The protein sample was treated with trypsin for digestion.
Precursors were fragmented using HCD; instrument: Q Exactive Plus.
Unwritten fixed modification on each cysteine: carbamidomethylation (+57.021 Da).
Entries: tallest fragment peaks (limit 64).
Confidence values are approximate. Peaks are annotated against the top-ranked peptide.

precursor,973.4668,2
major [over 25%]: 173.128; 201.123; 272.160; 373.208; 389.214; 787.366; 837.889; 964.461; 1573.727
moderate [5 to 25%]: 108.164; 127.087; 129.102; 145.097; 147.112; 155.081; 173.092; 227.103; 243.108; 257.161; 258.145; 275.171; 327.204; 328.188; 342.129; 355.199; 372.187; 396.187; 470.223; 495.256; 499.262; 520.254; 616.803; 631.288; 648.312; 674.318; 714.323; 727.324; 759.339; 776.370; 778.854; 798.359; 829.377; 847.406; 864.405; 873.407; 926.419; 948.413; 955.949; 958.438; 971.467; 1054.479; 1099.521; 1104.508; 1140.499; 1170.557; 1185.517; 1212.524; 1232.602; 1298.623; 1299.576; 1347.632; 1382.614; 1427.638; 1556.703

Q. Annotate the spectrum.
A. {"129.102": "y1-H2O", "145.097": "int(AT-CO)", "147.112": "y1", "155.081": "int(AT-H2O)", "173.092": "int(AT)", "173.128": "a2", "201.123": "b2", "227.103": "int(PE)", "243.108": "int(NQ)", "257.161": "y2-H2O", "258.145": "y2-NH3", "272.160": "b3", "275.171": "y2", "342.129": "int(PED)", "355.199": "b4-H2O", "372.187": "y3-NH3", "373.208": "b4", "389.214": "y3", "470.223": "int(PEDK)", "520.254": "y4", "616.803": "y10 2+", "631.288": "y5-NH3", "648.312": "y5", "674.318": "y11 2+", "714.323": "b7", "727.324": "int(PEDKEQ)", "759.339": "y6-NH3", "776.370": "y6", "778.854": "y13-NH3 2+", "787.366": "y13 2+", "829.377": "y14-NH3 2+", "837.889": "y14 2+", "847.406": "y7", "864.405": "y15-H2O 2+", "873.407": "y15 2+", "958.438": "y8-NH3", "964.461": "p-H2O 2+", "971.467": "b9", "1099.521": "b10", "1104.508": "y9", "1170.557": "b11", "1232.602": "y10", "1298.623": "b12", "1347.632": "y11", "1556.703": "y13-NH3", "1573.727": "y13"}

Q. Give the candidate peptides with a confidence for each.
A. SLATPEDKEQAQQMNQK
Conf.: confident, 99%

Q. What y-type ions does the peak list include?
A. y1, y2, y3, y4, y5, y6, y7, y9, y10, y11, y13, y14 and y15.

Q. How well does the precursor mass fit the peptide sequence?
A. By calculation the m/z is 973.4678, which means an error of -1.1 ppm.

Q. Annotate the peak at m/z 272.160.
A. The ion observed at m/z 272.160 is b3. It represents the first 3 residues (SLA), charge 1+.